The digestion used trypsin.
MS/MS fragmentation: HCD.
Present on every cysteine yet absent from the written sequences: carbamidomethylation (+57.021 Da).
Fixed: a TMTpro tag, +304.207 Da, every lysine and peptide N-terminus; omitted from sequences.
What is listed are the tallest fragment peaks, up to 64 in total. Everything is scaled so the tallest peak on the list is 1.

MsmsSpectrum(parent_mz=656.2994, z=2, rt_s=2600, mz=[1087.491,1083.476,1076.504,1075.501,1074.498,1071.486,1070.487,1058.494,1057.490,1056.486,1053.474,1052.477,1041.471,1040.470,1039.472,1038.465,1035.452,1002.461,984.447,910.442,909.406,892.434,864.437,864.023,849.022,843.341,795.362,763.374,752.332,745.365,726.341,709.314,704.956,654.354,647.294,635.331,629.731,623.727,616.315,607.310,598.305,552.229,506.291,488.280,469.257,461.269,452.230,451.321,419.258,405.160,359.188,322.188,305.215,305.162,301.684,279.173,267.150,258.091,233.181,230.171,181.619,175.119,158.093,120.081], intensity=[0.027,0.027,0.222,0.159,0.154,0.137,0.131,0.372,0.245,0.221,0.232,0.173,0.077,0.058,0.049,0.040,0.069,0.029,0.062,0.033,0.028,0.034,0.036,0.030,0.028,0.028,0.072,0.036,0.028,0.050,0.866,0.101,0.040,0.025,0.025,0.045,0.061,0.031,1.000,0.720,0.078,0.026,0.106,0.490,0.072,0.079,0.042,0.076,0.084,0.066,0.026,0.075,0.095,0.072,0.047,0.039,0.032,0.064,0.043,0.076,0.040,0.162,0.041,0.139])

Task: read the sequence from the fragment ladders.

The precursor has m/z 656.2994 and charge 2+, which gives a neutral mass of 1310.584 Da.

y series (read from the C-terminus; start 19.018, water plus a proton):
y1 175.119: +156.101 = R
y2 322.188: +147.069 = F
y3 469.257: +147.069 = F
y5 726.341: +257.084 = perhaps C(+57.02) + P, or E + Q (order unknown)
Step from the last y ion to MH+: 585.25 = a gap, left open

b-ion series, N-terminus onward, starting at 1.007 (a proton):
b1 419.258: +418.251 = N with the terminal +304.21
b? 843.341: +424.083 = a gap, left open
Going from the last b ion to the whole peptide (MH+ minus water): 450.24 = a gap, left open

Given the precursor mass, the b ion at 419.258 and the y ion at 726.341 break bonds that are 167.00 apart: S(+79.97)

These steps get as far as NS(ph)[gap 257.084]FFR, leaving the gaps open.

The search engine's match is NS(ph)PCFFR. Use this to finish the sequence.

Gap 257.084 -> PC(cam) (257.083)
Calculated mass 1310.580 Da; observed 1310.584 Da.

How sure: 99%
What each peak is:
mz,ion
120.08,imm. F
158.09,y1-NH3
175.12,y1
305.16,y2-NH3
305.22,whole tag
322.19,y2
405.16,int. PCF
419.26,b1
452.23,y3-NH3
469.26,y3
488.28,b2-H3PO4
552.23,int. PCFF
607.31,precursor-H3PO4²⁺
647.29,precursor-H2O²⁺
709.31,y5-NH3
726.34,y5
745.37,b4-H3PO4
795.36,y6-H3PO4
843.34,b4
892.43,b5-H3PO4